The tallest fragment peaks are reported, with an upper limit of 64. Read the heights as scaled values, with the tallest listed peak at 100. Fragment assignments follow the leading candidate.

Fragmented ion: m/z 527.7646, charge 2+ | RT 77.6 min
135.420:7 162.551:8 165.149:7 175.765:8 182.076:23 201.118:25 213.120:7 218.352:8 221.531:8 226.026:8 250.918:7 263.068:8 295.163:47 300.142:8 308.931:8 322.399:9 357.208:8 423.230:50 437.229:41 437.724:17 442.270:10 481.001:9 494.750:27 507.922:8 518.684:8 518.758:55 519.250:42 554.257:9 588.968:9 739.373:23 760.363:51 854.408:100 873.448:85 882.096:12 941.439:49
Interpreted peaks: y2 295.163, y4 554.257, y6 739.373, y7 854.408, y8 941.439, b7 760.363, b8 873.448, b8^2+ 437.229, precursor-18^2+ 518.758, precursor-17^2+ 519.250
Rank 1: ISDGKMQLY - 99%
Modified residues: none
Molecular formula: C46H75N11O15S
Calculated mass: 1053.5165 Da
Precursor error: -1.7 ppm
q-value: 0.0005
Species: Homo sapiens
Measured neutral mass: 1053.515 Da
Order not shown by the fragments: G4-K5, M6-Q7

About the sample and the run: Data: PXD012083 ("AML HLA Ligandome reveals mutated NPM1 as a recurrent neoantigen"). Sampled organism(s): Homo sapiens. Sample details: material: peripheral blood mononuclear cells; clinical group: acute myeloid leukemia; extract: HLA-bound peptides (immunoprecipitation). Take into account that no protease digestion was applied to these peptides. Fragmentation was carried out by CID.